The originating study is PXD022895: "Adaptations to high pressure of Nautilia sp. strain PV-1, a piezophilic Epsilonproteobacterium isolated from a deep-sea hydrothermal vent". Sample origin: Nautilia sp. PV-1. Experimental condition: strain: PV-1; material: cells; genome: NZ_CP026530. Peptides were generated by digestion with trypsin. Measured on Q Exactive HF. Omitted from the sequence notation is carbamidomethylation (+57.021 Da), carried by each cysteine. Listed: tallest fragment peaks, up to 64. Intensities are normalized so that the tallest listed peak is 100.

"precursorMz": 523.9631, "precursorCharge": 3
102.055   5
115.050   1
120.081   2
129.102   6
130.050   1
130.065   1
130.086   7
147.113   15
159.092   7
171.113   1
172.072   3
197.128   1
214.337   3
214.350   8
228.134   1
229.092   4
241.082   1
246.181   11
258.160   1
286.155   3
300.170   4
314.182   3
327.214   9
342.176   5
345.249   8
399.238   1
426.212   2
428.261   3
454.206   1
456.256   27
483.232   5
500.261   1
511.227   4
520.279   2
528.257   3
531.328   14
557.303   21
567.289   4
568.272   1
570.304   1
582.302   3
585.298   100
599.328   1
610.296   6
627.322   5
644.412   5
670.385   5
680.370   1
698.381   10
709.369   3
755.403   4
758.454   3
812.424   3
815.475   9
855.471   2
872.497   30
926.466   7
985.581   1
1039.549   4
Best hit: RVAEELGGNLWVVK (secure, 99%)
PTMs: none
Formula: C71H116N20O20
Calculated monoisotopic mass: 1568.8675 Da
Mass error: -0.0 ppm
Bonds covered: 11 of 13
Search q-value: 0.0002
Protein match: Succinate--CoA ligase [ADP-forming] subunit beta (sucC, B9L5I6)
Observed mass: 1568.867 Da
Fragment assignments:
102.055   5 = Imm-E
115.050   1 = int(GG)
120.081   2 = unassigned
129.102   6 = y1-H2O
130.050   1 = unassigned
130.065   1 = unassigned
130.086   7 = y1-NH3
147.113   15 = y1
159.092   7 = Imm-W
171.113   1 = int(VA)
172.072   3 = int(GN)
197.128   1 = unassigned
214.337   3 = unassigned
214.350   8 = unassigned
228.134   1 = int(NL)
229.092   4 = int(GGN)
241.082   1 = unassigned
246.181   11 = y2
258.160   1 = int(WV-CO)
286.155   3 = int(WV)
300.170   4 = int(LW)
314.182   3 = unassigned
327.214   9 = b3
342.176   5 = int(LGGN)
345.249   8 = y3
399.238   1 = int(LWV)
426.212   2 = unassigned
428.261   3 = a4
454.206   1 = unassigned
456.256   27 = b4
483.232   5 = unassigned
500.261   1 = unassigned
511.227   4 = unassigned
520.279   2 = b10 2+
528.257   3 = unassigned
531.328   14 = y4
557.303   21 = a5
567.289   4 = b5-H2O
568.272   1 = b5-NH3
570.304   1 = unassigned
582.302   3 = unassigned
585.298   100 = b5
599.328   1 = unassigned
610.296   6 = unassigned
627.322   5 = unassigned
644.412   5 = y5
670.385   5 = a6
680.370   1 = b6-H2O
698.381   10 = b6
709.369   3 = unassigned
755.403   4 = b7
758.454   3 = y6
812.424   3 = b8
815.475   9 = y7
855.471   2 = y8-NH3
872.497   30 = y8
926.466   7 = b9
985.581   1 = y9
1039.549   4 = b10